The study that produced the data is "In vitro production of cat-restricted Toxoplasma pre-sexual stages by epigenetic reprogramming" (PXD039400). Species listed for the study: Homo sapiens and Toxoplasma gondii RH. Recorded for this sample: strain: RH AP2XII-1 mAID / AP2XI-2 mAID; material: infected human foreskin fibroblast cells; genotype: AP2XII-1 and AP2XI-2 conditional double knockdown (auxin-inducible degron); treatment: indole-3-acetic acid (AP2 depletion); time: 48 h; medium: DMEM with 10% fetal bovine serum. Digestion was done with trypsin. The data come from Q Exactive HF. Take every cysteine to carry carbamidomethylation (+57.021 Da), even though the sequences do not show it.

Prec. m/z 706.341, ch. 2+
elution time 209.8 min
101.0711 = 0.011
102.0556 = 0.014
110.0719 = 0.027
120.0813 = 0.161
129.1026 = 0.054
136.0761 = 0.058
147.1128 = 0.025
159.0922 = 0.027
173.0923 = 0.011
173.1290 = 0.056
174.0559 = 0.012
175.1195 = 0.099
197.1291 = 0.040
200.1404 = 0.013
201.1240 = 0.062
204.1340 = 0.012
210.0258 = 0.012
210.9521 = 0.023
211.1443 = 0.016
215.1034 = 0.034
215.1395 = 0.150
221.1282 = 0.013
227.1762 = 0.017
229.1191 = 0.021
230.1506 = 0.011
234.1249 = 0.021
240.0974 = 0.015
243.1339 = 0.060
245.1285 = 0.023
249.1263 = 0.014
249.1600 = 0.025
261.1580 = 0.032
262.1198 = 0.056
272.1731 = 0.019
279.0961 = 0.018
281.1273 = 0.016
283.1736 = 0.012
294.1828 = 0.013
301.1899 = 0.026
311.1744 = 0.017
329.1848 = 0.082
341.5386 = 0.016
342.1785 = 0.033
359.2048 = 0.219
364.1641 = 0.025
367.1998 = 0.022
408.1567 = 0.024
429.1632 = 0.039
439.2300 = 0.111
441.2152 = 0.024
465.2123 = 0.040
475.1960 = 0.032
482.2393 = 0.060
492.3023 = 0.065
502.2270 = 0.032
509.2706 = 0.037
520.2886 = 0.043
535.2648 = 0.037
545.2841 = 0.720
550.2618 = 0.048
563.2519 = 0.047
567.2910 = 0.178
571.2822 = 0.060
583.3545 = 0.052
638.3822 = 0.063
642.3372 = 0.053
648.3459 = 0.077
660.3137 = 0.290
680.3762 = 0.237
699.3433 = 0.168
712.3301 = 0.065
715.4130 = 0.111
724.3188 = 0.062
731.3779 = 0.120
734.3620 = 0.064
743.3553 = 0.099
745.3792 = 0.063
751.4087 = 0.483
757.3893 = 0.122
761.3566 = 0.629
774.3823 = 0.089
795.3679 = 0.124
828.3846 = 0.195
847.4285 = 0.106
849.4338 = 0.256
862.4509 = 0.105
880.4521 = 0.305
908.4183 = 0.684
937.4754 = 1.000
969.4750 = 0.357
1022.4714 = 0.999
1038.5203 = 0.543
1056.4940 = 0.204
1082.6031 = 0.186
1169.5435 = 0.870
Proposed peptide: ELFNFTDWPSR
ID confidence: 99%
Alternatives: none close
Modifications: none
Molecular formula: C66H90N16O19
Calculated monoisotopic mass: 1410.6568 Da
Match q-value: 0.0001
Neutral mass: 1410.667 Da
Identified fragments: 102.06 a1; 120.08 imm. F; 159.09 imm. W; 175.12 y1; 215.14 a2; 221.13 internal FT-CO; 234.12 internal FN-CO; 243.13 b2; 245.13 y2-NH3; 249.13 internal FT; 261.16 internal LF; 262.12 internal FN; 342.18 y3-NH3; 359.20 y3; 545.28 y4; 660.31 y5; 734.36 b6-H2O; 743.36 y6-H2O; 761.36 y6; 908.42 y7; 1022.47 y8; 1169.54 y9